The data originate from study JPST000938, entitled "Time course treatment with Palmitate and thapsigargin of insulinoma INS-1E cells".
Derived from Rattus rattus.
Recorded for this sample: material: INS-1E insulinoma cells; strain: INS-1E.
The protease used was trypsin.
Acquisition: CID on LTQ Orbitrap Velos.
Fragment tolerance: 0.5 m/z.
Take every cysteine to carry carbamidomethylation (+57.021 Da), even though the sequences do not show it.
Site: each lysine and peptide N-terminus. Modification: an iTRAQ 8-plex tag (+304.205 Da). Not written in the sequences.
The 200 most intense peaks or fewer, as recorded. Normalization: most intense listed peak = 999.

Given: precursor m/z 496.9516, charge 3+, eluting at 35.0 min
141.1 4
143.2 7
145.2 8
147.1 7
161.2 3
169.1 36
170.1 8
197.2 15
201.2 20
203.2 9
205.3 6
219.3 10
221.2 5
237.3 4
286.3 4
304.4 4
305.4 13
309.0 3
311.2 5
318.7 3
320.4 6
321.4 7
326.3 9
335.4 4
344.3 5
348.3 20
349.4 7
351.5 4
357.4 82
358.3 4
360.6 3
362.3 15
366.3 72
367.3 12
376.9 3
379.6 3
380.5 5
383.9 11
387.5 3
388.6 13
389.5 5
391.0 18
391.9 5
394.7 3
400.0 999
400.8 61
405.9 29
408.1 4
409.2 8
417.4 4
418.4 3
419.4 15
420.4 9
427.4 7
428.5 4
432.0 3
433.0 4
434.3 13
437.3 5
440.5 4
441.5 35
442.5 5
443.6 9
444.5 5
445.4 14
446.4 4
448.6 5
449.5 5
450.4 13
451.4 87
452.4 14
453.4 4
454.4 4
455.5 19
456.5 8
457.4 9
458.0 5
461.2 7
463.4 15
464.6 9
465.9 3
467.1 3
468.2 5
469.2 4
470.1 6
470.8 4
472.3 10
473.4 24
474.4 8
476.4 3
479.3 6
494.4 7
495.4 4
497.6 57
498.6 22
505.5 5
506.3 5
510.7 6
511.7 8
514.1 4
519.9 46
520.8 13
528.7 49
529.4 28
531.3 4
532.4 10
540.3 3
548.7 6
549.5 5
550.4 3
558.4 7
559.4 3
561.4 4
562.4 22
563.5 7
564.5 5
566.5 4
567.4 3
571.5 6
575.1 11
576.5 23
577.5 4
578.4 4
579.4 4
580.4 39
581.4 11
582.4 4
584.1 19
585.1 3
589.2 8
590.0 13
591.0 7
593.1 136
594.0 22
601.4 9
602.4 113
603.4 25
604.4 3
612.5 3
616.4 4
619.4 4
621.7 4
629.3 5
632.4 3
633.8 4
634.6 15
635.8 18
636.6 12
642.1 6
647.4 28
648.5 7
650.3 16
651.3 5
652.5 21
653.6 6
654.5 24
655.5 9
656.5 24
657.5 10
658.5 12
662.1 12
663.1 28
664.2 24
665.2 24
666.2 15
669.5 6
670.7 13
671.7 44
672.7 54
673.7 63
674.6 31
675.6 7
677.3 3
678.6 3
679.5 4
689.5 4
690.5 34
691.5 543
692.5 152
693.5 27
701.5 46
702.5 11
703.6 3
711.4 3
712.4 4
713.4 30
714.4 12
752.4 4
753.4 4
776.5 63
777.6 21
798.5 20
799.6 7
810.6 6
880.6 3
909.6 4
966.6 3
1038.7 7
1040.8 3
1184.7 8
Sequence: GTLDPVEK, carrying a sodium ion in place of a proton (+21.982 Da) at an undetermined site, 40%; something unlisted, 60%
Neutral mass: 1487.833 Da
Annotated peaks: 348.3 is b4-H2O++; 357.4 is b4++; 405.9 is b5++; 451.4 is y1; 452.4 is y1 M+1; 519.9 is b7++; 562.4 is y2-H2O; 563.5 is y2-H2O M+1; 576.5 is b3; 577.5 is b3 M+1; 580.4 is y2; 581.4 is y2 M+1; 713.4 is b4; 714.4 is b4 M+1; 776.5 is y4; 777.6 is y4 M+1